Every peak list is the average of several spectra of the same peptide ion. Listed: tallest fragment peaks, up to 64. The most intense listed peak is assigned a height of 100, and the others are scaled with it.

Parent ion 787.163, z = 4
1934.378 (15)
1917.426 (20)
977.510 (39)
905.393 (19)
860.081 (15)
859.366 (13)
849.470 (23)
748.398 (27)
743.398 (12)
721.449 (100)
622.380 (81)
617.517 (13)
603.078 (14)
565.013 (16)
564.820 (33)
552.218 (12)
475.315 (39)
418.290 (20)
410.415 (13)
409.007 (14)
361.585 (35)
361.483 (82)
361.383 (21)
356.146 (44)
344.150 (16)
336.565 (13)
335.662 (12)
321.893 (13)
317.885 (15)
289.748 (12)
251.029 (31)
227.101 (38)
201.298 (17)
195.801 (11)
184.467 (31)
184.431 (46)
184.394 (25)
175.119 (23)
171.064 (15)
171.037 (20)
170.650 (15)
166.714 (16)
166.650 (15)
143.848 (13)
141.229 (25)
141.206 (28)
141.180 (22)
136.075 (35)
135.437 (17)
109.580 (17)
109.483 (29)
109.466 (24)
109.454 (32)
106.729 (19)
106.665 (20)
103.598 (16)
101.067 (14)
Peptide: (itraq8)-IGFVPEEATIVGNTC(cam)LYGATGGQIFAR
Confidence in the match: strong
Mods: an iTRAQ 8-plex tag on the N-terminus and carbamidomethylation on C15; Chemical formula: C134[13C]7H221N36[15N]O42S; Matched intensity: 32%; Organism: Arabidopsis thaliana
Labelled peaks: immonium Q (101.07), immonium Y (136.08), y1 (175.12), internal TGGQ (344.15), internal PEE (356.15), b1 (418.29), b2 (475.32), b3 (622.38), b4 (721.45), y7 (748.40), y8 (849.47), y10 (977.51)

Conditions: Taxon: Arabidopsis thaliana. Fragmentation by HCD.